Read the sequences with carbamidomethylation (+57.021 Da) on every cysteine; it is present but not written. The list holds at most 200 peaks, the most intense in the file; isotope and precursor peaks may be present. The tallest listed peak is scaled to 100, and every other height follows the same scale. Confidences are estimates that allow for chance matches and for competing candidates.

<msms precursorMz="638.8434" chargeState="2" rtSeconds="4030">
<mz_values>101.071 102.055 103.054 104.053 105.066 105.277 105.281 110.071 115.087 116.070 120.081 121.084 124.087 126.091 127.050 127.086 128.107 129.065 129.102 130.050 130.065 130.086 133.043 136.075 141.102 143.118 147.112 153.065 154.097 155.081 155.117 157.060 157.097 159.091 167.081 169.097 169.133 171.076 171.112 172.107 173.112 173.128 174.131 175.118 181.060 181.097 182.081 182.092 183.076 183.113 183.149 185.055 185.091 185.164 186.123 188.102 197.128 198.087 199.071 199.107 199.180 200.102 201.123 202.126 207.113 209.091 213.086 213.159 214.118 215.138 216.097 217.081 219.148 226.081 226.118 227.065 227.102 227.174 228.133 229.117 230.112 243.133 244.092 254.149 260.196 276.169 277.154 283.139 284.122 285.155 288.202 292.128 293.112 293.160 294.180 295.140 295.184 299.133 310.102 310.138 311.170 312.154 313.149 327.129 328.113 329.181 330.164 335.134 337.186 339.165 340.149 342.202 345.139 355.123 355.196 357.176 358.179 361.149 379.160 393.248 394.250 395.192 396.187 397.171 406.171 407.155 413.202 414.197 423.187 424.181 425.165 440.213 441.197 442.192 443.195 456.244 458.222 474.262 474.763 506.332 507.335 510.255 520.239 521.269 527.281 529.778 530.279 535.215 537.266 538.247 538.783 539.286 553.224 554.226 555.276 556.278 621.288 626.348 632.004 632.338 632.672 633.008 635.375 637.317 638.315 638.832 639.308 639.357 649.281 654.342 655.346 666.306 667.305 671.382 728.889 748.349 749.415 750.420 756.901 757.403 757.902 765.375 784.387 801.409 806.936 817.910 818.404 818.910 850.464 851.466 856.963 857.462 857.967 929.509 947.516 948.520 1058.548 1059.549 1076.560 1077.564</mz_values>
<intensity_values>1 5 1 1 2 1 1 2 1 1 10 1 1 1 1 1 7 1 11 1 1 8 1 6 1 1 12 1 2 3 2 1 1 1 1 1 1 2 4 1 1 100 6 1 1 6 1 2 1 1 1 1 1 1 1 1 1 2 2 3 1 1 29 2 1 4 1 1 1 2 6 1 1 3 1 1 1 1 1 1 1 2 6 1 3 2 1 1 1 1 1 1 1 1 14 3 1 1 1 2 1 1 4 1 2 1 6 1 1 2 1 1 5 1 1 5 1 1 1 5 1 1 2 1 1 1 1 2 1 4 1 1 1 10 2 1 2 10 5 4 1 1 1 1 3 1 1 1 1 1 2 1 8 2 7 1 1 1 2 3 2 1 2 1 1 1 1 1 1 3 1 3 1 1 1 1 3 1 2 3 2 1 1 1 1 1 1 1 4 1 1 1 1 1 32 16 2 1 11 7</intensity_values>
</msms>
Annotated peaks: y1 +K = 147.112, y2 +F = 294.180, y3 +V = 393.248, y4 +L = 506.332, y5 +E = 635.375, y6 +N = 749.415, y7 +T = 850.464, y8 +P = 947.516, y8²⁺ = 474.262, y9 +E = 1076.560, y9²⁺ = 538.783, b2 +SI = 201.123, b3 +E = 330.164, y1-H2O = 129.102, y1-NH3 = 130.086, y2-H2O = 276.169, y2-NH3 = 277.154, y8-H2O = 929.509, y9-H2O = 1058.548, y9-H2O²⁺ = 529.778, b2-H2O = 183.113, b3-H2O = 312.154, b5-H2O = 510.255, a2 = 173.128, int. PT-CO = 171.112, int. PT-H2O = 181.097, int. LV-CO = 185.164, int. TN-CO = 188.102, int. TN-H2O = 198.087, int. PT = 199.107, int. EP-H2O = 209.091, int. LV = 213.159, int. IE-CO = 215.138, int. TN = 216.097, int. NE-H2O = 226.081, int. EP = 227.102, int. IE = 243.133, int. NE = 244.092, int. PTN-H2O = 295.140, int. PTN = 313.149, int. TNE-H2O = 327.129, int. NEL-H2O = 339.165, int. ELV = 342.202, int. TNE = 345.139, int. NEL = 357.176, int. EPTN = 442.192, int. NELV = 456.244, int. TNEL = 458.222, int. PTNEL = 555.276, int. PTNELV = 654.342, imm E = 102.055, imm F = 120.081, imm F+i = 121.084, a2+i = 174.131, b2+i = 202.126, y2+i = 295.184, int. NEL+i = 358.179, y3+i = 394.250, int. EPTN+i = 443.195, y8²⁺+i = 474.763, y4+i = 507.335, y9-H2O²⁺+i = 530.279, y9²⁺+i = 539.286, int. PTNEL+i = 556.278, int. PTNELV+i = 655.346, y6+i = 750.420, y7+i = 851.466, y8+i = 948.520, y9-H2O+i = 1059.549, y9+i = 1077.564
Candidate sequences:
* SIEPTNELVFK (0.99)
Elemental formula: C58H93N13O19; Explained intensity: 72%; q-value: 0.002; Protein: Major sperm protein (Bm3796, A0A4E9FNH6); Protein positions: 9-19; Organism: Brugia malayi; Peptide ends: one end was not made by the enzyme

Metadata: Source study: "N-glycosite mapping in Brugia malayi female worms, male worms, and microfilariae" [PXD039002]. Material from Brugia malayi was analysed. Sample details: material: microfilariae; time: microfilariae; treatment: PNGase F deglycosylation in 18O water; extract: total tryptic peptides (no enrichment). Digested with trypsin. The instrument in this experiment was Q Exactive; ions were fragmented by HCD.